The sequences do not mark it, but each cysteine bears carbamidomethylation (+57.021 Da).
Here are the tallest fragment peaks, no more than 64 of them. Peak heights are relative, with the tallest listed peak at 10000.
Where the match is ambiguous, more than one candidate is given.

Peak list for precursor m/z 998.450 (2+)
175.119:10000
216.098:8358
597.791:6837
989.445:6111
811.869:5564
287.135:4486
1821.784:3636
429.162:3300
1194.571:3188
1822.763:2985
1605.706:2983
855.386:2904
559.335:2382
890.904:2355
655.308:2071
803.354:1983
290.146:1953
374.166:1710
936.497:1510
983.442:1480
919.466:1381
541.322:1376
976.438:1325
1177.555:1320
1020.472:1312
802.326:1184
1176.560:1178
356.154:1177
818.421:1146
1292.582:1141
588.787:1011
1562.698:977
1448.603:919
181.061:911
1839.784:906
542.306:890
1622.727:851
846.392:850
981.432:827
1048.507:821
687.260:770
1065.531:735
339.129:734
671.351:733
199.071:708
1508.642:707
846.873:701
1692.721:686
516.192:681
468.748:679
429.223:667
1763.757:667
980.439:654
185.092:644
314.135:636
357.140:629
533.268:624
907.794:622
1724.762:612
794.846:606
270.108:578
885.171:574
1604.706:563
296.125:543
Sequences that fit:
1. SQASPSEDEETFELRDR (confidence 0.99)
Molecular formula: C81H126N24O35
Intensity explained: 84%
Protein: BTB/POZ domain-containing adapter for CUL3-mediated RhoA degradation protein 2 (TNFAIP1, Q13829)
Organism: Homo sapiens
Order taken from the database: S1-Q2, P5-E7, T11-E13, L14-R15
Identified fragments: 175.12 [y1], 185.09 [SP internal], 199.07 [b2-NH3], 216.10 [b2], 270.11 [b3-NH3], 287.14 [b3], 290.15 [y2], 296.13 [PSE-H2O internal], 314.14 [PSE internal], 356.15 [b4-H2O], 357.14 [b4-NH3], 374.17 [b4], 429.16 [PSED internal], 429.22 [y3-NH3], 533.27 [y8(2+)], 541.32 [y4-H2O], 542.31 [y4-NH3], 559.34 [y4], 588.79 [y9-H2O(2+)], 597.79 [y9(2+)], 655.31 [y10(2+)], 671.35 [y5-NH3], 802.33 [b8], 803.35 [y13-NH3(2+)], 811.87 [y13(2+)], 818.42 [y6-NH3], 846.39 [y14-H2O(2+)], 846.87 [y14-NH3(2+)], 855.39 [y14(2+)], 890.90 [y15(2+)], 919.47 [y7-NH3], 936.50 [y7], 989.45 [parent-H2O(2+)], 1048.51 [y8-NH3], 1065.53 [y8], 1176.56 [y9-H2O], 1177.56 [y9-NH3], 1194.57 [y9], 1292.58 [y10-NH3], 1508.64 [y12-NH3], 1604.71 [y13-H2O], 1605.71 [y13-NH3], 1622.73 [y13], 1692.72 [y14-NH3], 1763.76 [y15-NH3], 1821.78 [b16]

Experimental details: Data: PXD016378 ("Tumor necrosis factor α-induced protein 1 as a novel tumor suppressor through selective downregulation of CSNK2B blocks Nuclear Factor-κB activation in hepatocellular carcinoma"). In terms of species, the sample is from Homo sapiens. Recorded for this sample: strain: MHCC97H; material: cells; genotype: overexpression of Myc-tagged TNFAIP1; treatment: anti-Myc co-immunoprecipitation; extract: anti-Myc pull-down, in-gel tryptic digest. The peptides result from digestion with trypsin. Spectra from Q Exactive HF-X, fragmentation method HCD.